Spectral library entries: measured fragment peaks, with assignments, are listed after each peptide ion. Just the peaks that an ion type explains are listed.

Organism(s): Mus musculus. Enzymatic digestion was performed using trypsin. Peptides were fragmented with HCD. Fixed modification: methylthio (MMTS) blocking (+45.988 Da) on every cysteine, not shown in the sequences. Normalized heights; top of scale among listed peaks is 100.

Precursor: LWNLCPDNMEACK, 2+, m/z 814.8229
• 129.102 -> 10 [y1-H2O]
• 147.113 -> 10 [y1]
• 159.092 -> 21 [imm W]
• 200.139 -> 10 [int. NL-CO]
• 228.134 -> 9 [int. NL]
• 272.175 -> 24 [a2]
• 300.171 -> 35 [b2]
• 414.214 -> 41 [b3]
• 587.214 -> 7 [int. PDNME]
• 741.273 -> 10 [y6]
• 953.350 -> 100 [y8]
• 1102.350 -> 50 [y9]
• 1215.434 -> 10 [y10]
• 1329.482 -> 36 [y11]
Confidence: 99%